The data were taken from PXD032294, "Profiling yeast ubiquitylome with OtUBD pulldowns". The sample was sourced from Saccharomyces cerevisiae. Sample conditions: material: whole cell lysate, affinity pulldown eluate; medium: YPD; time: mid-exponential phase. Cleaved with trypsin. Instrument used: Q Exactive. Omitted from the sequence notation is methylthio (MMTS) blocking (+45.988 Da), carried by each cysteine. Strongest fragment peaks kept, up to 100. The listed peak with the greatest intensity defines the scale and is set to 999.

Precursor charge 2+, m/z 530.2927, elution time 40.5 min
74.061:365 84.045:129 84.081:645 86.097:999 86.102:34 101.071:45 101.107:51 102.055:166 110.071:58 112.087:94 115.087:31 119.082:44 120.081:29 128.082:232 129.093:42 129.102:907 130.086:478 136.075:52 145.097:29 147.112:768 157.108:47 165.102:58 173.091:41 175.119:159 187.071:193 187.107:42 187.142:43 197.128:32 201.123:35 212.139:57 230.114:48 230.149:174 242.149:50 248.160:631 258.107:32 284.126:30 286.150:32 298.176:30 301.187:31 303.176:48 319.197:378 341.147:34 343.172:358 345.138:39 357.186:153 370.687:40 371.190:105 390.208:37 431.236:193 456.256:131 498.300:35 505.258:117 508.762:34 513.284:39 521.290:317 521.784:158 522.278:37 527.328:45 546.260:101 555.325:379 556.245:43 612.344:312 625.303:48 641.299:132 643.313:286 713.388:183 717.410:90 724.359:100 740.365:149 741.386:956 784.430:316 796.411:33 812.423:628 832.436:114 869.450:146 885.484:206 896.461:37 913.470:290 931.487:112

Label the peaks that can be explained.
y1 147.112
y2 248.160
y3 319.197
y5 505.258
y7 717.410
y8 832.436
b3 343.172
b4 456.256
b5 555.325
b6 612.344
b7 741.386
b8 812.423
b9 913.470
y1-H2O 129.102
y1-NH3 130.086
y2-H2O 230.149
y3-H2O 301.187
b7-NH3 724.359
a5 527.328
a7 713.388
a8 784.430
p-H2O 2+ 521.290
p-NH3 2+ 521.784
internal-AT-CO 145.097
internal-AT 173.091
internal-AD 187.071
internal-GEA 258.107
T immonium 74.061
E-H2O immonium 84.045
K-NH3 immonium 84.081
L/I immonium 86.097
K immonium 101.107
E immonium 102.055
R-NH3 immonium 112.087

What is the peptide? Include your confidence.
{"RADLVGEATK": "secure"}

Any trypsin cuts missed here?
The peptide has 1, after R1.

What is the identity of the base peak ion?
Identity of m/z 86.097: L/I immonium - the immonium ion of leucine or isoleucine.

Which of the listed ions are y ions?
y1, y2, y3, y5, y7 and y8.

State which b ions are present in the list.
b3, b4, b5, b6, b7, b8 and b9.